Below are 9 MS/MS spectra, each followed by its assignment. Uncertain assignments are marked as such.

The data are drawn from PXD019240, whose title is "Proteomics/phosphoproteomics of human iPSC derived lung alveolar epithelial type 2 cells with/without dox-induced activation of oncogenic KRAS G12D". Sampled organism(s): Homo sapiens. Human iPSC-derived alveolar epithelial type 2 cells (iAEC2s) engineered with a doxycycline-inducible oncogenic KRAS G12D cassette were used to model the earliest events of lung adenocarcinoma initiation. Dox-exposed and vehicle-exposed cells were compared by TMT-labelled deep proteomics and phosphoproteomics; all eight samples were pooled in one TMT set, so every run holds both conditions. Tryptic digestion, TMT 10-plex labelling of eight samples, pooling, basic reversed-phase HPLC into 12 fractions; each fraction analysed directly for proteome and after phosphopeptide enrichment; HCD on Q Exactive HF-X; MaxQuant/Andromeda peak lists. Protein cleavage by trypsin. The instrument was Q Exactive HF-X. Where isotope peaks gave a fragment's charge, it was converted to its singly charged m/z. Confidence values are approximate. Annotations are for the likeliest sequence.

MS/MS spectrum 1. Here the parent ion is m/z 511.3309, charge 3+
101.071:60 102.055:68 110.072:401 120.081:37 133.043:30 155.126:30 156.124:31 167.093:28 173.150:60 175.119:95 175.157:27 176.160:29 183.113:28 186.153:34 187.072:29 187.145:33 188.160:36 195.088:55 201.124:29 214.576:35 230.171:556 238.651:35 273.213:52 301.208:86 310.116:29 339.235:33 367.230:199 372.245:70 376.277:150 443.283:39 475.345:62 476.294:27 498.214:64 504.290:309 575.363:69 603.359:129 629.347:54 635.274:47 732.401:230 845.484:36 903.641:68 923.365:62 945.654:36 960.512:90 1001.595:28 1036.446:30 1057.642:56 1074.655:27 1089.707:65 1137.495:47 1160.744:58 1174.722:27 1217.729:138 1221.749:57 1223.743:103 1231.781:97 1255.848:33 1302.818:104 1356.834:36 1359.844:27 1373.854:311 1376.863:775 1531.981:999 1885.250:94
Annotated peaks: 376.277 [y1 +K(tmt)]; 475.345 [y2 +V]; 903.641 [y4 +AK(tmt)]; 1089.707 [y6 +GE]; 1160.744 [y7 +A]; 1231.781 [y8 +A]; 301.208 [b1 +(tmt)-A]; 372.245 [b2 +A]; 443.283 [b3 +A]; 629.347 [b5 +GE]; 1057.642 [b7 +AK(tmt)]; 273.213 [a1]; 1531.981 [parent]; 102.055 [imm(E)]; 230.171 [cleaved tag]
Peptide candidates:
#1 (tmt)-AAAGEAK(tmt)VK(tmt), probability 0.90
Formula: C60[13C]12H125N14[15N]3O18; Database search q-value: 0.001

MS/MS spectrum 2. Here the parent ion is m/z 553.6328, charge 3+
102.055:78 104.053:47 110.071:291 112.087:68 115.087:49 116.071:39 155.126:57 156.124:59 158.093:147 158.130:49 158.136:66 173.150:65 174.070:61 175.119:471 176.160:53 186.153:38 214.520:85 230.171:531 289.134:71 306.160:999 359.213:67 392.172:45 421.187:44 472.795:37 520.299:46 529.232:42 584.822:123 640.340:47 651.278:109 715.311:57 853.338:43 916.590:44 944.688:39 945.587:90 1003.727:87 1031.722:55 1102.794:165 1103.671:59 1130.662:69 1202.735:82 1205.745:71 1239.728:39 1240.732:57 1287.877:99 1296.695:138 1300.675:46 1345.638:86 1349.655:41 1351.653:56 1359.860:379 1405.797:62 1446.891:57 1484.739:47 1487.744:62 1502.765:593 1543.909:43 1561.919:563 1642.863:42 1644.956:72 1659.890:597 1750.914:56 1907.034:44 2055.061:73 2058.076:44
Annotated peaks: 175.119 [y1 +R]; 392.172 [y3 +GC(cam)]; 529.232 [y4 +H]; 715.311 [y5 +W]; 1300.675 [y8 +VK(tmt)E]; 359.213 [b1 +(tmt)-E]; 472.795 [b4^2 +VK(tmt)E]; 1130.662 [b5 +W]; 158.093 [y1-NH3]; 102.055 [imm(E)]; 110.071 [imm(H)]; 112.087 [imm(R-NH3)]; 230.171 [cleaved tag]
Peptide candidates:
#1 (tmt)-EVK(tmt)EWHGC(cam)R, probability 0.99
Formula: C67[13C]8H117N19[15N]2O19S; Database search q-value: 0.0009

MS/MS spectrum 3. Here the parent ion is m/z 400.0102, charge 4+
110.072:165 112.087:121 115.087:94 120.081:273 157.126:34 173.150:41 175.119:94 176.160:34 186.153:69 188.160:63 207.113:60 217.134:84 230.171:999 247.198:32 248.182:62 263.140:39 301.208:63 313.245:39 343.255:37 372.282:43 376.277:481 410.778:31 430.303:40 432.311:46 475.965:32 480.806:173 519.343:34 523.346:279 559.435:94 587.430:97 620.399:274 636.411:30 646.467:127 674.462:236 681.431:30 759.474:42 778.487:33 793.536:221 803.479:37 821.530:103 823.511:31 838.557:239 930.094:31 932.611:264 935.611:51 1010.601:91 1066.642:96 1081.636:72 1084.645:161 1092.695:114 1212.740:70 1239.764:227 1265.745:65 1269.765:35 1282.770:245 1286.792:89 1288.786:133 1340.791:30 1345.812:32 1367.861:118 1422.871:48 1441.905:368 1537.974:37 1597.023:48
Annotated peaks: 376.277 [y1 +K(tmt)]; 523.346 [y2 +F]; 620.399 [y3 +P]; 1010.601 [y6 +SFR]; 587.430 [b1 +(tmt)-K(tmt)]; 674.462 [b2 +S]; 821.530 [b3 +F]; 759.474 [y4-NH3]; 480.806 [b4-NH3^2]; 559.435 [a1]; 646.467 [a2]; 793.536 [a3]; 1597.023 [parent]; 112.087 [imm(R-NH3)]; 120.081 [imm(F)]; 230.171 [cleaved tag]
Peptide candidates:
#1 (tmt)-K(tmt)SFRPFK(tmt), probability 0.99
Formula: C68[13C]12H128N15[15N]3O15; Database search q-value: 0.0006

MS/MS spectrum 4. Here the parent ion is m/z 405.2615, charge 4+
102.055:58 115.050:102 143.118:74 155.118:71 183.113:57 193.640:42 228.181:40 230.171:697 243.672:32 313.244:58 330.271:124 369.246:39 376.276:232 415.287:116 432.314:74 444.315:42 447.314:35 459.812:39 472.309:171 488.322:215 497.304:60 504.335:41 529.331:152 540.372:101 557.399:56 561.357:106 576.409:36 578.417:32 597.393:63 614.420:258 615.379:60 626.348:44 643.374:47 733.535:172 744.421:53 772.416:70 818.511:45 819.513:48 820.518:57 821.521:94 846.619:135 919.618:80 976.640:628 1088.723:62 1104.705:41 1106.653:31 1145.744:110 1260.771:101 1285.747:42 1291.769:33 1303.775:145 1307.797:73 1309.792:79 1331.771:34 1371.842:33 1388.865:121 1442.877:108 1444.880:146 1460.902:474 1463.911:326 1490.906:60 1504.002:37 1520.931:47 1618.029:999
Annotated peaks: 376.276 [y1 +K(tmt)]; 733.535 [y2 +K(tmt)]; 846.619 [y3 +I]; 1104.705 [y5 +EE]; 193.640 [b1^2 +(tmt)-R]; 643.374 [b3 +QE]; 772.416 [b4 +E]; 497.304 [b2-NH3]; 626.348 [b3-NH3]; 615.379 [a3]; 744.421 [a4]; 1618.029 [parent]; 102.055 [imm(E)]; 230.171 [cleaved tag]
Peptide candidates:
#1 (tmt)-RQEEIK(tmt)K(tmt), probability 0.90
Formula: C63[13C]12H131N16[15N]3O19; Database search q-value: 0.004

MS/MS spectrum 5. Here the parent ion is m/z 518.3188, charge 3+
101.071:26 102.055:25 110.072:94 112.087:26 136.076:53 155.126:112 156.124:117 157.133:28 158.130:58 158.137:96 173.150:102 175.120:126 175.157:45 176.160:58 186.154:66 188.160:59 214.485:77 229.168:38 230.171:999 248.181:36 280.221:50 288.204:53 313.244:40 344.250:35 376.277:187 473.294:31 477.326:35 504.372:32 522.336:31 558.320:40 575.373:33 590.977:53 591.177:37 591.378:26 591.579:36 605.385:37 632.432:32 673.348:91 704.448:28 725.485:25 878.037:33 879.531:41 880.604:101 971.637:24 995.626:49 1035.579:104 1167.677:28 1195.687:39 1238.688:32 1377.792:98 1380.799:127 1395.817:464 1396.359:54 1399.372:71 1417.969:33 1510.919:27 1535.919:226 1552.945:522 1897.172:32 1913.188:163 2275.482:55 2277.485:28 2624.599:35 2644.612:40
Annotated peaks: 376.277 [y1 +K(tmt)]; 880.604 [y3 +FK(tmt)]; 995.626 [y4 +D]; 1167.677 [y6 +GD]; 558.320 [b3 +(tmt)-RGD]; 673.348 [b4 +D]; 1552.945 [parent]; 112.087 [imm(R-NH3)]; 230.171 [cleaved tag]
Peptide candidates:
#1 (tmt)-RGDDFK(tmt)K(tmt), probability 0.90
Formula: C61[13C]12H120N15[15N]3O18; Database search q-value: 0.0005

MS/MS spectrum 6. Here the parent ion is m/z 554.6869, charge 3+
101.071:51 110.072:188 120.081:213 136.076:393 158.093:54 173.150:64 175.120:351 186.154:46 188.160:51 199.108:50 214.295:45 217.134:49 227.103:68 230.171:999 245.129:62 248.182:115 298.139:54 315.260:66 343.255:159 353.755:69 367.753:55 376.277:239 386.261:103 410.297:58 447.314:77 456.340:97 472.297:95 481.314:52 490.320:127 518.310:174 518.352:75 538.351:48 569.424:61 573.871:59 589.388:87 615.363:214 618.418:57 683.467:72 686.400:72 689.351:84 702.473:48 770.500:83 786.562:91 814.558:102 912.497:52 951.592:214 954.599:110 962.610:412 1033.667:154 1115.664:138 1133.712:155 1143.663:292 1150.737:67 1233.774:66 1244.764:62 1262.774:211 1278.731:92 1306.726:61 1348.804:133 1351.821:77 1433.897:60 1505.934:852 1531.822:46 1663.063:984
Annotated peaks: 175.120 [y1 +R]; 814.558 [b4]; 481.314 [b5^2 +F]; 1133.712 [b7 +AT]; 158.093 [y1-NH3]; 472.297 [y8-H2O^2]; 683.467 [b3-H2O]; 1244.764 [b8-NH3]; 786.562 [a4]; 101.071 [imm(Q)]; 120.081 [imm(F)]; 230.171 [cleaved tag]
Peptide candidates:
#1 (tmt)-GK(tmt)GLFATQLIR, probability 0.75
#2 another sequence or form, probability 0.25

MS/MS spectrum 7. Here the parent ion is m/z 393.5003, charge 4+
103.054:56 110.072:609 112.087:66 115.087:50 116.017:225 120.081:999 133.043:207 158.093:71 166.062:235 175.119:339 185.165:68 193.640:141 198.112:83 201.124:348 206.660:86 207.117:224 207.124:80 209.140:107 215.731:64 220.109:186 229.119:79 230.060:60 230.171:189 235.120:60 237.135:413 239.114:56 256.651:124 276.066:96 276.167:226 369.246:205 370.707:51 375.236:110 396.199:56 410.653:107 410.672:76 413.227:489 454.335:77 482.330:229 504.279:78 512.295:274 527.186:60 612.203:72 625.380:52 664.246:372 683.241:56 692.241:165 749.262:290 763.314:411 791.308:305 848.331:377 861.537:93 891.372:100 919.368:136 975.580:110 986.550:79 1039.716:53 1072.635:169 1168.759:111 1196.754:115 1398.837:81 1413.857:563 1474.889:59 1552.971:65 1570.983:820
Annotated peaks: 175.119 [y1 +R]; 375.236 [y3 +LS]; 504.279 [y4 +E]; 861.537 [y5 +K(tmt)]; 975.580 [y6 +N]; 1072.635 [y7 +P]; 193.640 [b1^2 +(tmt)-R]; 1196.754 [b6]; 158.093 [y1-NH3]; 482.330 [b2-NH3]; 1168.759 [a6]; 1570.983 [parent]; 112.087 [imm(R-NH3)]; 230.171 [cleaved tag]
Peptide candidates:
#1 (tmt)-RLPNK(tmt)ELSR, probability 0.90
Formula: C63[13C]8H125N19[15N]2O18; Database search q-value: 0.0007

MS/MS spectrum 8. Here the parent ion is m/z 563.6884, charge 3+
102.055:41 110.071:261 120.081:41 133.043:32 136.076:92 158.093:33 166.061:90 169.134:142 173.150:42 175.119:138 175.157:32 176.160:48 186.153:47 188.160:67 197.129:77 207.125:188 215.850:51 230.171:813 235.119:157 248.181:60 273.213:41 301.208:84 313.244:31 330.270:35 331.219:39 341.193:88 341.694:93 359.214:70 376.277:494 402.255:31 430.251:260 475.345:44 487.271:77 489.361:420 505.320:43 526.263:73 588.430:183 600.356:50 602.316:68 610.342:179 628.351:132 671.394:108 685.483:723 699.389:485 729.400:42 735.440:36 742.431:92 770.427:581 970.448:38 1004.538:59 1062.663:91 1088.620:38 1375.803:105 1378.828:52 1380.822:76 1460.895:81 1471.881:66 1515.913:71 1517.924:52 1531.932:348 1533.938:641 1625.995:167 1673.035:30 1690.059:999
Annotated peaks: 376.277 [y1 +K(tmt)]; 475.345 [y2 +V]; 359.214 [b1 +(tmt)-E]; 487.271 [b2 +Q]; 600.356 [b3 +L]; 729.400 [b4 +E]; 331.219 [a1]; 102.055 [imm(E)]; 230.171 [cleaved tag]
Peptide candidates:
#1 (tmt)-EQLEQK(tmt)VK(tmt), probability 0.90
Formula: C67[13C]12H136N15[15N]3O21; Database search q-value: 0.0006

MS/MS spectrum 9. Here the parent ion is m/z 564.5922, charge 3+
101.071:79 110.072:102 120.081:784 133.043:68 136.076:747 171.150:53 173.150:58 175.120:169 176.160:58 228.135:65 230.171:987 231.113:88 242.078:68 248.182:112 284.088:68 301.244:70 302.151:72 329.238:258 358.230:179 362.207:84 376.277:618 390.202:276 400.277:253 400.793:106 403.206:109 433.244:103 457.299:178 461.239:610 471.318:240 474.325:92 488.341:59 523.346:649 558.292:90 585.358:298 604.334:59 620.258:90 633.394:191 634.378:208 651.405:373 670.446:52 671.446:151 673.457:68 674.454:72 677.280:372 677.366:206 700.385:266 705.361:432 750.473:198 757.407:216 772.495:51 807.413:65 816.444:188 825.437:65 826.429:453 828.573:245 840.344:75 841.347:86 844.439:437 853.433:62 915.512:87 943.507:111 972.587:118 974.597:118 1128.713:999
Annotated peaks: 175.120 [y1 +R]; 403.206 [y4 +GGN]; 620.258 [y6 +GC(cam)]; 677.280 [y7 +G]; 840.344 [y8 +Y]; 390.202 [b1 +(tmt)-C(cam)]; 461.239 [b2 +A]; 558.292 [b3 +P]; 705.361 [b4 +F]; 362.207 [a1]; 433.244 [a2]; 677.366 [a4]; 120.081 [imm(F)]; 133.043 [imm(C(cam))]; 136.076 [imm(Y)]; 230.171 [cleaved tag]
Peptide candidates:
#1 (tmt)-C(cam)APFFYGGC(cam)GGNR, probability 0.99
Formula: C71[13C]4H107N20[15N]O20S2; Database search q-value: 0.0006